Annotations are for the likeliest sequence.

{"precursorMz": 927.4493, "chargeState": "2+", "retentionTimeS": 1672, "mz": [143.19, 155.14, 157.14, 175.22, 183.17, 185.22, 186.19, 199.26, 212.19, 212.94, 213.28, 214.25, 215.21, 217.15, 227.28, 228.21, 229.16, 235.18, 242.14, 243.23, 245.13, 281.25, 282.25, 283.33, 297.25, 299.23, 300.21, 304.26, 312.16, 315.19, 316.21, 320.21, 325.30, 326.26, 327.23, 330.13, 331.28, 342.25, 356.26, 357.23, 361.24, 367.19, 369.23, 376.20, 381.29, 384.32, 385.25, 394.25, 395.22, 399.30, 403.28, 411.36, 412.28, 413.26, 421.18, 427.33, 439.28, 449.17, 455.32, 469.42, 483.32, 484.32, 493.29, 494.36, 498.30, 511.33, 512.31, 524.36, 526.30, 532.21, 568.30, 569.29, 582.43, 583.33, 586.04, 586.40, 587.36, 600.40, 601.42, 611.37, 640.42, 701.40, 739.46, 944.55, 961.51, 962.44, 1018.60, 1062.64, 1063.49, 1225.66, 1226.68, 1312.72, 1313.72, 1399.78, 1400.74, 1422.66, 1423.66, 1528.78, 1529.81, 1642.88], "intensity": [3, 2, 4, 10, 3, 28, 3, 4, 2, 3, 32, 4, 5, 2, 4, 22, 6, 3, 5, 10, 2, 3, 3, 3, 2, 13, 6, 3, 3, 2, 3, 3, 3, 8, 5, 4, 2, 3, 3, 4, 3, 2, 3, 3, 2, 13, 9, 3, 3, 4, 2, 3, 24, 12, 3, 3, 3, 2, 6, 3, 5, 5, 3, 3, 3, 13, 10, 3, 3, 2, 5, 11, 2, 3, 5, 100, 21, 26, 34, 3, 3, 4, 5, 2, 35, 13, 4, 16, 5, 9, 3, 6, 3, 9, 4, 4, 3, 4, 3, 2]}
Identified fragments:
175.22	y1 +R
304.26	y2 +E
586.40	y5 +PNA
701.40	y6 +D
961.51	y8 +PY
1062.64	y9 +T
1225.66	y10 +Y
1312.72	y11 +S
1399.78	y12 +S
1528.78	y13 +E
213.28	b2 +VI
326.26	b3 +I
455.32	b4 +E
157.14	y1-H2O
357.23	y3-H2O
568.30	y5-H2O
569.29	y5-NH3
944.55	y8-NH3
524.36	b5-H2O
611.37	b6-H2O
185.22	a2
427.33	a4
601.42	a6
587.36	y5 iso1
962.44	y8 iso1
1063.49	y9 iso1
1226.68	y10 iso1
1313.72	y11 iso1
1400.74	y12 iso1
1529.81	y13 iso1
Proposed peptide: VIIESSYTPYDPNAER
Posterior probability: 99%
Alternative assignments: nothing close
Modified residues: none
Calculated mass: 1852.8843 Da
Error: -0.1 ppm
Intensity explained: 53%
Source protein: Tudor and KH domain-containing protein homolog (551474, A0A7M7IIE4)
Position in protein: 157-172
Stretches of unproven order: V1-I2, P9-Y10, P12-A14

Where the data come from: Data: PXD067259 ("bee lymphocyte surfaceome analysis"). In terms of species, the sample is from Apis mellifera. Recorded for this sample: material: hemocytes; extract: cell-surface tryptic shaving peptides. Proteolysis was carried out with trypsin. The instrument was Orbitrap Exploris 240, and the fragmentation method was HCD. Fragments were measured at unit resolution, so match them within 0.5 m/z.